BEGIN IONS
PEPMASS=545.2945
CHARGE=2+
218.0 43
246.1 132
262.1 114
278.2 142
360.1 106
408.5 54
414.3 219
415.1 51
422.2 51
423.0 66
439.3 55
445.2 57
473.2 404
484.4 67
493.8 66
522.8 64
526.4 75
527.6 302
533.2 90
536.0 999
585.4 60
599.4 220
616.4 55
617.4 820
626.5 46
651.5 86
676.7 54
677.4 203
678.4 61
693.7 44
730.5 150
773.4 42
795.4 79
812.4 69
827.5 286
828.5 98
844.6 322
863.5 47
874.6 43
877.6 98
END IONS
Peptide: NMNLPEIPR[Label:13C(6)] [99%]
PTMs: a heavy SILAC label on R9
Formula: C40[13C]6H78N14O14S
Intensity explained: 66%
Backbone bonds with an ion: 4 of 8
From protein: AP-3 complex subunit sigma-1 (AP3S1, Q92572)
Organism: Homo sapiens
Peak assignments:
278.2 → y2
617.4 → y5
730.5 → y6
844.6 → y7
423.0 → y7(2+)
246.1 → b2
360.1 → b3
473.2 → b4
812.4 → b7
599.4 → y5-H2O
827.5 → y7-NH3
795.4 → b7-NH3
218.0 → a2
445.2 → a4
536.0 → parent-H2O(2+)
828.5 → y7-NH3 13C

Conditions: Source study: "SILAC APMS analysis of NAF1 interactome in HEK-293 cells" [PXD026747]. The analysed material came from Homo sapiens. Sample details: strain: Flp-In T-REx 293; material: cells; time: 3 h induction. Peptides were generated by digestion with trypsin. Which instrument? LTQ Orbitrap Elite. Fragment m/z values are accurate only to about 0.5.